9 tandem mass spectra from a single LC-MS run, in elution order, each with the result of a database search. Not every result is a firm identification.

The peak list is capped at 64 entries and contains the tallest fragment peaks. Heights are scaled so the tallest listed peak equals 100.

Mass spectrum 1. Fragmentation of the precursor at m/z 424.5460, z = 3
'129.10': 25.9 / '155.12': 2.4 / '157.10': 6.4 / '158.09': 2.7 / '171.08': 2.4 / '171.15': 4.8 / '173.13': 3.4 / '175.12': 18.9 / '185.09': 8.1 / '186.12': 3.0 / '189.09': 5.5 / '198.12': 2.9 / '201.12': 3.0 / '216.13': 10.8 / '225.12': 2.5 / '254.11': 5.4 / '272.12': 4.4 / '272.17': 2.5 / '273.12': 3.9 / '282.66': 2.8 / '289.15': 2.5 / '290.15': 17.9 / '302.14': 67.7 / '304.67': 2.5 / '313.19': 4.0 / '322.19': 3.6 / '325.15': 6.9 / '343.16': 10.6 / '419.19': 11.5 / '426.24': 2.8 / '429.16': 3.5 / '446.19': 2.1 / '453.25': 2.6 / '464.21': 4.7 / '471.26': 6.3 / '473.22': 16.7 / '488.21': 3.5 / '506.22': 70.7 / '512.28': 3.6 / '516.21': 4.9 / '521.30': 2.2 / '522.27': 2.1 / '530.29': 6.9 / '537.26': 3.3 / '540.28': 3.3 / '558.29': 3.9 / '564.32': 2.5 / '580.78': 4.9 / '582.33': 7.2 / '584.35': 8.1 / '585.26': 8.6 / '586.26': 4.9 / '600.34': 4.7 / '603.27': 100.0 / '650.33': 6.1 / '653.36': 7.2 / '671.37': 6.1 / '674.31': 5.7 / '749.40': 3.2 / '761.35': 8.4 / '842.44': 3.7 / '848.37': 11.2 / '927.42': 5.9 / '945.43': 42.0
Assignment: SENVEEPSKPR
Est. probability: 0.45
Alternatives: none found
Fragment matches:
'129.10': 25.9 (unknown) / '155.12': 2.4 (unknown) / '157.10': 6.4 (unknown) / '158.09': 2.7 (y1-NH3) / '171.08': 2.4 (unknown) / '171.15': 4.8 (unknown) / '173.13': 3.4 (unknown) / '175.12': 18.9 (y1) / '185.09': 8.1 (unknown) / '186.12': 3.0 (unknown) / '189.09': 5.5 (a2) / '198.12': 2.9 (unknown) / '201.12': 3.0 (unknown) / '216.13': 10.8 (unknown) / '225.12': 2.5 (unknown) / '254.11': 5.4 (unknown) / '272.12': 4.4 (unknown) / '272.17': 2.5 (y2) / '273.12': 3.9 (unknown) / '282.66': 2.8 (unknown) / '289.15': 2.5 (unknown) / '290.15': 17.9 (unknown) / '302.14': 67.7 (unknown) / '304.67': 2.5 (unknown) / '313.19': 4.0 (unknown) / '322.19': 3.6 (unknown) / '325.15': 6.9 (unknown) / '343.16': 10.6 (unknown) / '419.19': 11.5 (unknown) / '426.24': 2.8 (unknown) / '429.16': 3.5 (unknown) / '446.19': 2.1 (unknown) / '453.25': 2.6 (unknown) / '464.21': 4.7 (unknown) / '471.26': 6.3 (y8++) / '473.22': 16.7 (unknown) / '488.21': 3.5 (unknown) / '506.22': 70.7 (unknown) / '512.28': 3.6 (unknown) / '516.21': 4.9 (unknown) / '521.30': 2.2 (unknown) / '522.27': 2.1 (unknown) / '530.29': 6.9 (unknown) / '537.26': 3.3 (unknown) / '540.28': 3.3 (unknown) / '558.29': 3.9 (unknown) / '564.32': 2.5 (unknown) / '580.78': 4.9 (unknown) / '582.33': 7.2 (unknown) / '584.35': 8.1 (y5) / '585.26': 8.6 (unknown) / '586.26': 4.9 (unknown) / '600.34': 4.7 (unknown) / '603.27': 100.0 (unknown) / '650.33': 6.1 (unknown) / '653.36': 7.2 (unknown) / '671.37': 6.1 (unknown) / '674.31': 5.7 (unknown) / '749.40': 3.2 (unknown) / '761.35': 8.4 (unknown) / '842.44': 3.7 (y7) / '848.37': 11.2 (unknown) / '927.42': 5.9 (unknown) / '945.43': 42.0 (unknown)

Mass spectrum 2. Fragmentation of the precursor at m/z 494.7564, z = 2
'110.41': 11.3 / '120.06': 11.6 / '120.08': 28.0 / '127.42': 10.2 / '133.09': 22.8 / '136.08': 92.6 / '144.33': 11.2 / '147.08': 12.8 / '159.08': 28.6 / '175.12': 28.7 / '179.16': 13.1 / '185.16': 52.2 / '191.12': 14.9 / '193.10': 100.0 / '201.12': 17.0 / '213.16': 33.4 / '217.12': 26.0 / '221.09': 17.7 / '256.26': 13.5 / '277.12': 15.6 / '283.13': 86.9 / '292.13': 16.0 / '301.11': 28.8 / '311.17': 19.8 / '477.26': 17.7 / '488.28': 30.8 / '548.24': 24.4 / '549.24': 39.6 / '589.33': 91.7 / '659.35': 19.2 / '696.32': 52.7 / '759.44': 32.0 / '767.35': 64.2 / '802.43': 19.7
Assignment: DANVTVVDR
Est. probability: 0.85
Alternatives: none found
Formula: C40H69N13O16
Explained intensity: 21%
Fragment matches:
'110.41': 11.3 (unknown) / '120.06': 11.6 (unknown) / '120.08': 28.0 (unknown) / '127.42': 10.2 (unknown) / '133.09': 22.8 (unknown) / '136.08': 92.6 (unknown) / '144.33': 11.2 (unknown) / '147.08': 12.8 (unknown) / '159.08': 28.6 (a2) / '175.12': 28.7 (y1) / '179.16': 13.1 (unknown) / '185.16': 52.2 (unknown) / '191.12': 14.9 (unknown) / '193.10': 100.0 (unknown) / '201.12': 17.0 (unknown) / '213.16': 33.4 (unknown) / '217.12': 26.0 (unknown) / '221.09': 17.7 (unknown) / '256.26': 13.5 (unknown) / '277.12': 15.6 (unknown) / '283.13': 86.9 (unknown) / '292.13': 16.0 (unknown) / '301.11': 28.8 (b3) / '311.17': 19.8 (unknown) / '477.26': 17.7 (unknown) / '488.28': 30.8 (y4) / '548.24': 24.4 (unknown) / '549.24': 39.6 (unknown) / '589.33': 91.7 (y5) / '659.35': 19.2 (unknown) / '696.32': 52.7 (unknown) / '759.44': 32.0 (unknown) / '767.35': 64.2 (unknown) / '802.43': 19.7 (y7)

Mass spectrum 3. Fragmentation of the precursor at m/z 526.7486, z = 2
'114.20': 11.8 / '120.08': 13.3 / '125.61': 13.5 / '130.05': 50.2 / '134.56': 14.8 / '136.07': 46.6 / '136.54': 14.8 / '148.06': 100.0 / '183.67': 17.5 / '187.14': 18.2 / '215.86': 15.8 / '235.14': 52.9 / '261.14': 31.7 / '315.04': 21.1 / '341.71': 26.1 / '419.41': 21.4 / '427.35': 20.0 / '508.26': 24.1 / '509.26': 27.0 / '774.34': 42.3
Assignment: no reliable match

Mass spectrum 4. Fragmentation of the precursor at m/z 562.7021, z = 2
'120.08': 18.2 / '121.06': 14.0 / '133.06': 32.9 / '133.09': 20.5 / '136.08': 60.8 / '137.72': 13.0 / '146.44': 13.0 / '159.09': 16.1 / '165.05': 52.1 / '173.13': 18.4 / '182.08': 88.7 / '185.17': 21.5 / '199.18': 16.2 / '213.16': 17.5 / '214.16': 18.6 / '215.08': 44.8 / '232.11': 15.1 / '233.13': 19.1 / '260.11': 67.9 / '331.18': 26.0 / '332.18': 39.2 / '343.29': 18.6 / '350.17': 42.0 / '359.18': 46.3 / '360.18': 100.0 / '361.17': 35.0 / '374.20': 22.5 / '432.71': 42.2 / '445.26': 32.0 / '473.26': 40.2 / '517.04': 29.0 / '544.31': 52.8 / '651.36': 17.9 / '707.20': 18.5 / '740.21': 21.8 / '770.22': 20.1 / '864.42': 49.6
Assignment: unidentified

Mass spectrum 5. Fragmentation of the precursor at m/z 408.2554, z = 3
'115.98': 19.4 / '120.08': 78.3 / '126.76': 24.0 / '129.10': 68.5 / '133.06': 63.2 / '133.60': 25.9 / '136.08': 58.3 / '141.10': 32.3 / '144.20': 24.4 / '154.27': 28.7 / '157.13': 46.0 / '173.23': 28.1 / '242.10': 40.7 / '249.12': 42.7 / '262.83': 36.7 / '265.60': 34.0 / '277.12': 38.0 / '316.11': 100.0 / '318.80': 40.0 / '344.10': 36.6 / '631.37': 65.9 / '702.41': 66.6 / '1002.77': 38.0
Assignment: no reliable match

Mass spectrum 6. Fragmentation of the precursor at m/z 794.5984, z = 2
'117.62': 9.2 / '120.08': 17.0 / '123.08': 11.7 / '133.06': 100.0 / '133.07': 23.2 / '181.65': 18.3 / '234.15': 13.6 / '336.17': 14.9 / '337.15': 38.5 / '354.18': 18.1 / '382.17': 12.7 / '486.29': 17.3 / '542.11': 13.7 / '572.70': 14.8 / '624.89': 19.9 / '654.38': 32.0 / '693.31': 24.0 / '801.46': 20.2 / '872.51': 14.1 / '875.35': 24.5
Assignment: not identified

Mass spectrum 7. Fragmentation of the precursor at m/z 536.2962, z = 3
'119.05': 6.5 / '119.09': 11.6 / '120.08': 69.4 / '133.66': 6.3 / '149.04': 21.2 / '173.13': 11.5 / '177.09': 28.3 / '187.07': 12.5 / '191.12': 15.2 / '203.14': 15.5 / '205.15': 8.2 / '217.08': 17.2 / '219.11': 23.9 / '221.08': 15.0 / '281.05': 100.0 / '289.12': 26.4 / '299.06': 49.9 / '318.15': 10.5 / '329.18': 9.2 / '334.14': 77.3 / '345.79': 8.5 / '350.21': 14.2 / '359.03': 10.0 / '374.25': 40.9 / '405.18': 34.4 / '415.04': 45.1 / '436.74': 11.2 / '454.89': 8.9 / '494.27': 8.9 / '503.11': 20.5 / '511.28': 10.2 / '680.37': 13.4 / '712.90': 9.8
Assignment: unassigned

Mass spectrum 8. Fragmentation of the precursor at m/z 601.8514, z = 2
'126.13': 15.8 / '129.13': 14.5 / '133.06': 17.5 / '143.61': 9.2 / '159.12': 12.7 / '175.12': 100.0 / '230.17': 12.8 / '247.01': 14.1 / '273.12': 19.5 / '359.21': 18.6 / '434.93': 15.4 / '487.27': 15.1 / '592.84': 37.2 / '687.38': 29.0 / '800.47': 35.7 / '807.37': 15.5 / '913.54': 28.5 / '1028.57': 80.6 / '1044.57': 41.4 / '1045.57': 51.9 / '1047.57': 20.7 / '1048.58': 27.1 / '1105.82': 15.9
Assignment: no peptide assigned

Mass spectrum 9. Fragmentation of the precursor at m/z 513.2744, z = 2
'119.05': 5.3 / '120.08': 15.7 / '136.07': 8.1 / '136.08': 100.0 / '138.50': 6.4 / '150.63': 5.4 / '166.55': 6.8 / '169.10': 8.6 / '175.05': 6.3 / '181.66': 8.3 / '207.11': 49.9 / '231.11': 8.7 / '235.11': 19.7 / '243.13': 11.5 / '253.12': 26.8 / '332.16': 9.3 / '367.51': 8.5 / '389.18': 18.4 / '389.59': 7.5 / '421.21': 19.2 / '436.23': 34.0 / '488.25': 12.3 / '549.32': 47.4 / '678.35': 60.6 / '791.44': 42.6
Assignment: not identified

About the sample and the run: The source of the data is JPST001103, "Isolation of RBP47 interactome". In terms of species, the sample is from Arabidopsis thaliana. The sample: material: leaf; extract: anti-GFP immunoprecipitate, on-bead tryptic digest. The digest was prepared with trypsin. Acquisition was done on LTQ Orbitrap.